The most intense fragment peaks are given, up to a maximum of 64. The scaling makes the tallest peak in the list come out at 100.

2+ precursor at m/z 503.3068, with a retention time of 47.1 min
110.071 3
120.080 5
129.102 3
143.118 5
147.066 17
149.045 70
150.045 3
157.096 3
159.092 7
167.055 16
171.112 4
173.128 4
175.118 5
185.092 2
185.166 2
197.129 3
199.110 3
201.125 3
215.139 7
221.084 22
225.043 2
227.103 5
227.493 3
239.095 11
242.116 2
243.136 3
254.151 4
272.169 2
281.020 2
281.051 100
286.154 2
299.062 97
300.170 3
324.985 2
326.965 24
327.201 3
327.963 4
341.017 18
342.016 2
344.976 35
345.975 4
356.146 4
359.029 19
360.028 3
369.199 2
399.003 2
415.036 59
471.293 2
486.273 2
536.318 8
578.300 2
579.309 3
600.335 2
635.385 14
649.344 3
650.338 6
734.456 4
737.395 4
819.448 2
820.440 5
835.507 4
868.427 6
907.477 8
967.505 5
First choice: GLTVVITFR (90%)
Formula: C47H80N12O12 | Protein's organism: Bos taurus | Observed mass: 1004.599 Da | Stretches of unproven order: G1-L2, I6-F8
Assigned peaks:
110.071 3 unassigned
120.080 5 imm. F
129.102 3 unassigned
143.118 5 a(2)
147.066 17 unassigned
149.045 70 unassigned
150.045 3 unassigned
157.096 3 unassigned
159.092 7 unassigned
167.055 16 unassigned
171.112 4 b(2)
173.128 4 unassigned
175.118 5 y(1)
185.092 2 unassigned
185.166 2 unassigned
197.129 3 unassigned
199.110 3 unassigned
201.125 3 unassigned
215.139 7 unassigned
221.084 22 unassigned
225.043 2 unassigned
227.103 5 unassigned
227.493 3 unassigned
239.095 11 unassigned
242.116 2 unassigned
243.136 3 unassigned
254.151 4 b(3)-H2O
272.169 2 unassigned
281.020 2 unassigned
281.051 100 unassigned
286.154 2 unassigned
299.062 97 unassigned
300.170 3 unassigned
324.985 2 unassigned
326.965 24 unassigned
327.201 3 unassigned
327.963 4 unassigned
341.017 18 unassigned
342.016 2 unassigned
344.976 35 unassigned
345.975 4 unassigned
356.146 4 unassigned
359.029 19 unassigned
360.028 3 unassigned
369.199 2 unassigned
399.003 2 unassigned
415.036 59 unassigned
471.293 2 unassigned
486.273 2 unassigned
536.318 8 y(4)
578.300 2 unassigned
579.309 3 unassigned
600.335 2 unassigned
635.385 14 y(5)
649.344 3 unassigned
650.338 6 unassigned
734.456 4 y(6)
737.395 4 unassigned
819.448 2 unassigned
820.440 5 unassigned
835.507 4 y(7)
868.427 6 unassigned
907.477 8 unassigned
967.505 5 unassigned
Another precursor seems to contribute: IEIWVMHEIGGPK, charge 3, m/z 503.60; its peaks: y(5) 471.293, y(6) 600.335, y(7) 737.395, y(8) 868.427, y(9) 967.505

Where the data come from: Organism of origin: Bos taurus. Conditions of this sample: strain: Holstein; material: rumen epithelium. Protease for the digest: trypsin. Instrument: Q Exactive HF (fragmentation by HCD).